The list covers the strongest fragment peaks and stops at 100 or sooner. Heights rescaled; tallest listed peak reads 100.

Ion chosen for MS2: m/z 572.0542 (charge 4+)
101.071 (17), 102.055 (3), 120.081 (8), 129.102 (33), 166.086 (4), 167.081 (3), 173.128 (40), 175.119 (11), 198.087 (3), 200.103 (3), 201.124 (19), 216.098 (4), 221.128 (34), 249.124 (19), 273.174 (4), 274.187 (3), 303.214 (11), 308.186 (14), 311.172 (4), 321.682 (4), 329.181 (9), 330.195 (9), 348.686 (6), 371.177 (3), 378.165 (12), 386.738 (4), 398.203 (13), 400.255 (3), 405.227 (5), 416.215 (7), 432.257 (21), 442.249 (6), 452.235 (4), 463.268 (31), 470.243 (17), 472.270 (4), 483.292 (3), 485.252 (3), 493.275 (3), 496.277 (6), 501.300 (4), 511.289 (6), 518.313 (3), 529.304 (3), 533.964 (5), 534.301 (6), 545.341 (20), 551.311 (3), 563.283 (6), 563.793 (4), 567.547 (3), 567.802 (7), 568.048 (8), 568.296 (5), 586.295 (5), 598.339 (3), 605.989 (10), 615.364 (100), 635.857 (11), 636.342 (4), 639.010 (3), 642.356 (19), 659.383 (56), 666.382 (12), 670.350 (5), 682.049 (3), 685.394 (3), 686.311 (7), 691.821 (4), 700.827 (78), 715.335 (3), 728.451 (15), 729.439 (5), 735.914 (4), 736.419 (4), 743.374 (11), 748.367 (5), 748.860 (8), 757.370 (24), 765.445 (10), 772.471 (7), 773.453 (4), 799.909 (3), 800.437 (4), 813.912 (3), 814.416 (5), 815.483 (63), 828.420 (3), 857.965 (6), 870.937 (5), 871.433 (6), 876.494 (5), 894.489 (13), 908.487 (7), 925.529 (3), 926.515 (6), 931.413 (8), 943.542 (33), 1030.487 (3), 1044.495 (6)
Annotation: 175.119 (y1+); 303.214 (y2+); 432.257 (y3+); 545.341 (y4+); 273.174 (y4++); 659.383 (y5+); 330.195 (y5++); 772.471 (y6+); 386.738 (y6++); 635.857 (y10++); 685.394 (y11++); 735.914 (y12++); 800.437 (y13++); 533.964 (y13+++); 857.965 (y14++); 908.487 (y15++); 605.989 (y15+++); 639.010 (y16+++); 371.177 (b3+); 470.243 (b4+); 686.311 (b6+); 586.295 (b10++); 700.827 (b12++); 757.370 (b13++); 813.912 (b14++); 870.937 (b15++); 642.356 (y5-NH3+); 321.682 (y5-NH3++); 452.235 (b4-H2O+); 691.821 (b12-H2O++); 748.367 (b13-H2O++); 748.860 (b13-NH3++); 442.249 (a4+); 567.547 (parent-H2O++++); 567.802 (parent-NH3++++); 101.071 (imm(Q)); 102.055 (imm(E)); 534.301 (y13+++ isotope); 568.048 (parent-NH3++++ isotope); 568.296 (parent-NH3++++ 2nd isotope); 736.419 (y12++ isotope); 814.416 (b14++ isotope); 871.433 (b15++ isotope)
ID: [Gln->pyro-Glu]-QMKVTDETVRNDLINLEKR
ID confidence: 0.99
Mods: cyclisation to pyroglutamate on the N-terminus
Elemental formula: C96H165N29O33S
Monoisotopic mass: 2284.1845 Da
Precursor error: +1.4 ppm
Matched intensity: 41%
Bond coverage: 15 of 18
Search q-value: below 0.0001
Protein: Transcriptional regulator, DeoR family (Amuc_0468, B2UNT6)
Taxon: Akkermansia muciniphila
Probable second peptide in the scan: SLQSLPLMVR (2+), giving 201.124 (b2+); 274.187 (y2+); 329.181 (b3+); 405.227 (y3+); 416.215 (b4+); 518.313 (y4+); 615.364 (y5+); 728.451 (y6+); 815.483 (y7+); 943.542 (y8+)

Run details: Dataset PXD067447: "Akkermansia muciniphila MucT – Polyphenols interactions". The sample analysed here came from Akkermansia muciniphila ATCC BAA-835. Experimental condition: strain: MucT (ATCC BAA-835); material: cells; medium: basal medium; treatment: vehicle control; time: 21 h. Proteolytic enzyme: trypsin. Mass spectrometer: Orbitrap Exploris 480. Fragmentation method: HCD.